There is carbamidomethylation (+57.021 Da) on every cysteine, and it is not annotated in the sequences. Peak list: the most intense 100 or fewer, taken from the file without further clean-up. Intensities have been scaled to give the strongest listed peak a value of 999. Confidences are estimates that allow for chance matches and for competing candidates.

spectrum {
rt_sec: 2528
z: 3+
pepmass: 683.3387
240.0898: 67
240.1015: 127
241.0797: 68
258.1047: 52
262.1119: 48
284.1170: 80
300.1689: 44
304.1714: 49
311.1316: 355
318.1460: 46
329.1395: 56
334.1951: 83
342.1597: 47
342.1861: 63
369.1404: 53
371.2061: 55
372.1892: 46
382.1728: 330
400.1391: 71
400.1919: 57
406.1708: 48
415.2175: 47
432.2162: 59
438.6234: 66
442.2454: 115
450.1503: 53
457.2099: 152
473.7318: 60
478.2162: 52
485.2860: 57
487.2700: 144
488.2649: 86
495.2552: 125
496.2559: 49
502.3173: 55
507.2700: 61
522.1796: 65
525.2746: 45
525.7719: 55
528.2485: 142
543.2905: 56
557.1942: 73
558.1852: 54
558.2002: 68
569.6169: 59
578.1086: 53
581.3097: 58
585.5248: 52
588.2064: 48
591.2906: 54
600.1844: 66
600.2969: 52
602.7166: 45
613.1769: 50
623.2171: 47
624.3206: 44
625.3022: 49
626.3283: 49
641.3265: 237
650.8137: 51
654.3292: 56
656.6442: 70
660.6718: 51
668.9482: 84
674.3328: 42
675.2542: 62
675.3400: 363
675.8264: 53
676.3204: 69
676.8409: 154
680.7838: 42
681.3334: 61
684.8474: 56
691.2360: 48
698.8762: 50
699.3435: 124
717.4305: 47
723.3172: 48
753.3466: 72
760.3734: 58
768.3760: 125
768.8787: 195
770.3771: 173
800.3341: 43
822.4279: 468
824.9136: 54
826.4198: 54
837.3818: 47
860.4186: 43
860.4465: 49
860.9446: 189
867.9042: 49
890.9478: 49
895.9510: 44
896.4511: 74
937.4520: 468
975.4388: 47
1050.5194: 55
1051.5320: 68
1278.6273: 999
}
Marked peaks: 240.1015 [b2-H2O], 241.0797 [b2-NH3], 258.1047 [b2], 300.1689 [int. LW], 311.1316 [b3-H2O], 329.1395 [b3], 342.1861 [int. PML], 371.2061 [int. ALW], 382.1728 [b4-H2O], 442.2454 [int. AALW], 457.2099 [int. PMLD], 478.2162 [int. HPGW], 487.2700 [y4], 495.2552 [b5-H2O], 496.2559 [b5-H2O M+1], 525.7719 [y9++], 591.2906 [y10++], 624.3206 [y5], 675.3400 [y12++], 676.3204 [int. PTHPGW], 681.3334 [b6-H2O], 699.3435 [b6], 753.3466 [b7-NH3], 768.3760 [y13++], 768.8787 [y13++ M+1], 770.3771 [b7], 822.4279 [y7], 824.9136 [y14++], 860.4465 [y15++], 895.9510 [y16++], 896.4511 [y16++ M+1], 937.4520 [y8], 1050.5194 [y9], 1051.5320 [y9 M+1], 1278.6273 [y11]
Putative peptide: EQAALWAPMLDPTHPGWK
Estimated probability: 0.99
PTMs: none; Calculated monoisotopic mass: 2046.9986 Da; Mass error: -2.1 ppm; Matched intensity: 57%; Bond coverage: 12 of 17; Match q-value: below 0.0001; From protein: Histidine phosphotransferase ShpA (shpA, A0A0H3C8T5); Neutral mass: 2046.994 Da; Residues the ladder does not order: E1-Q2, P12-T13, P15-K18

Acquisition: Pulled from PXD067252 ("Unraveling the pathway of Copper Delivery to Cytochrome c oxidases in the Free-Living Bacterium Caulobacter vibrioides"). The material is from Caulobacter vibrioides NA1000. Experimental condition: strain: NA1000; material: whole cells. The proteins underwent trypsin digestion. The experiment used timsTOF Pro as its mass spectrometer.